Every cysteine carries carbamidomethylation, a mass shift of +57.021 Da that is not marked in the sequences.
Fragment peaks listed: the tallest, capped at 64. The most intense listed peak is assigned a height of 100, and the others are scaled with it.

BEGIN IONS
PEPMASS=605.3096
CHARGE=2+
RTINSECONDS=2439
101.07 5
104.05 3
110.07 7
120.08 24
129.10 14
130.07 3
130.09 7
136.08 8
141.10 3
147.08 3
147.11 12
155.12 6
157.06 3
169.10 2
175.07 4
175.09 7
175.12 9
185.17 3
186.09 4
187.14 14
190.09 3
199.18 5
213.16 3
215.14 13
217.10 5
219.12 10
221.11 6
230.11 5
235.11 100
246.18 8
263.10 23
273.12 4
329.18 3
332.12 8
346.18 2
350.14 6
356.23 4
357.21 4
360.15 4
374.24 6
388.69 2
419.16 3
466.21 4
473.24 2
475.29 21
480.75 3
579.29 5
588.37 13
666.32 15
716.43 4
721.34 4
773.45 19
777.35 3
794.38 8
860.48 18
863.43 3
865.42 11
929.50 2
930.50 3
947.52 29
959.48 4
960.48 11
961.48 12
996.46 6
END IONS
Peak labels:
  147.11 y1 +K
  246.18 y2 +V
  374.24 y3 +Q
  475.29 y4 +T
  588.37 y5 +I
  716.43 y6 +Q
  773.45 y7 +G
  860.48 y8 +S
  947.52 y9 +S
  263.10 b2 +DF
  350.14 b3 +S
  129.10 y1-H2O
  130.09 y1-NH3
  356.23 y3-H2O
  357.21 y3-NH3
  929.50 y9-H2O
  332.12 b3-H2O
  419.16 b4-H2O
  235.11 a2
  147.08 internal-SS-CO
  157.06 internal-SS-H2O
  175.07 internal-SS
  186.09 internal-GQ
  187.14 internal-IT-CO
  215.14 internal-IT
  230.11 internal-TQ
  273.12 internal-SGQ
  329.18 internal-TQV
  360.15 internal-SSGQ
  101.07 Imm-Q
  120.08 Imm-F
Sequences that fit:
1) DFSSGQITQVK (secure, 99%)
PTMs: none; Molecular formula: C52H84N14O19; Calculated monoisotopic mass: 1208.6037 Da; Bond coverage: 9 of 10; Source protein: Exportin-1 (XPO1, O14980); Residues: 180-190; Organism: Homo sapiens; Neutral mass: 1208.605 Da; Order not fixed by the main ion series: D1-F2

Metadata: The sample under study is from Homo sapiens. Experimental condition: material: bladder tissue; method: LC-MS/MS, Q Exactive HF. Acquired with HCD fragmentation.